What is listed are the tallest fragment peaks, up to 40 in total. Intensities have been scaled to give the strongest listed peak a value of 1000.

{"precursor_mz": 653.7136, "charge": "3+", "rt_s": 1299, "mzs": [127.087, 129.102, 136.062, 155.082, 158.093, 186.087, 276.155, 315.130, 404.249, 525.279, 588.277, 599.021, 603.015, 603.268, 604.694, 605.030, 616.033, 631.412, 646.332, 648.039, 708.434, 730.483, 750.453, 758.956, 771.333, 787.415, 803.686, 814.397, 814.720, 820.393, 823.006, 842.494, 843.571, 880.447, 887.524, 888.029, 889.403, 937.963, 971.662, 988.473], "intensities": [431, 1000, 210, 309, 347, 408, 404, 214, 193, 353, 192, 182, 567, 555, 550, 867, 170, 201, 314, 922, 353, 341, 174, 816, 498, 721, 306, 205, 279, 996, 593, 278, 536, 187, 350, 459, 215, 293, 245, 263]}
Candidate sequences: {"NAEKTSGSNVKIVKVKKE": "99%"}
Molecular formula: C84H151N25O28
Monoisotopic mass: 1958.1160 Da
Error: +1.5 ppm
Backbone bonds with an ion: 11 of 17
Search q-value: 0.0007
From protein: ATP synthase F(1) complex subunit epsilon, mitochondrial (ATP5F1E, P56381)
Location: 34-51
Observed mass: 1958.119 Da
Stretches of unproven order: N1-A2, S6-N9, K14-V15, K17-E18
Labelled peaks:
158.093  a2
186.087  b2
276.155  y2
315.130  b3
404.249  y3
631.412  y5
648.039  prec-NH3+++
708.434  y13++
730.483  y6
750.453  y14-NH3++
758.956  y14++
823.006  y15++
842.494  b16++
843.571  y7
887.524  y16++
888.029  y16++ isotope
889.403  b9
971.662  y8
988.473  b10

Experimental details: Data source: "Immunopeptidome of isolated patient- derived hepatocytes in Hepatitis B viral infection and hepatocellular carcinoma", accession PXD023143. Organism(s): Homo sapiens. Digestion protocol: none (no protease). Which instrument and fragmentation? Orbitrap Fusion Lumos and HCD.